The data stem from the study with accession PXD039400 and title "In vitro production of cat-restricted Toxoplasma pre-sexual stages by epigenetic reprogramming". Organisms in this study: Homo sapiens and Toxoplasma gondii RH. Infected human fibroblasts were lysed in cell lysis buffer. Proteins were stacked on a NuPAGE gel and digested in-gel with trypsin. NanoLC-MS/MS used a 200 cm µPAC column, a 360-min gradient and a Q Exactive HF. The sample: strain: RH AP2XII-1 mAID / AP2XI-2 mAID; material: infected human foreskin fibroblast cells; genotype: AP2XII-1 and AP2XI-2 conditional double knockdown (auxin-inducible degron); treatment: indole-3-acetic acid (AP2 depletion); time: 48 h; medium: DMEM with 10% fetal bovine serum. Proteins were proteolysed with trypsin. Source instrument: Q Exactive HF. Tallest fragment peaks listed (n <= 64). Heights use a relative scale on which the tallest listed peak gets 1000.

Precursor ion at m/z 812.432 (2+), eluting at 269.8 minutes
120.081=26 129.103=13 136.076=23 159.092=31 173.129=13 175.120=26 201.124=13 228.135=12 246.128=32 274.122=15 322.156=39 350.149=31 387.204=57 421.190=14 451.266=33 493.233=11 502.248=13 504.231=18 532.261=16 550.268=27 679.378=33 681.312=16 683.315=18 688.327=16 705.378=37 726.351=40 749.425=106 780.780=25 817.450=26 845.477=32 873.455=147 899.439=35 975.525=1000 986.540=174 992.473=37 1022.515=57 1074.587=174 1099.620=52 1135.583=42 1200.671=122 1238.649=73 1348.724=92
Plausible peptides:
- SIWYVPEGVTGFLR, 90%
Modifications: none
Molecular formula: C78H114N18O20
Calculated mass: 1622.8457 Da
Bond coverage: 6 of 13
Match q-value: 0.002
Organism: Toxoplasma gondii
Residues the ladder does not order: S1-I2, P6-E7, G8-L13
Peak annotations: 120.081 [immonium F], 136.076 [immonium Y], 159.092 [immonium W], 173.129 [a2], 175.120 [y1], 201.124 [b2], 322.156 [internal-WY-CO], 350.149 [internal-WY], 387.204 [b3], 532.261 [b4-H2O], 550.268 [b4], 749.425 [y7], 975.525 [y9], 1074.587 [y10]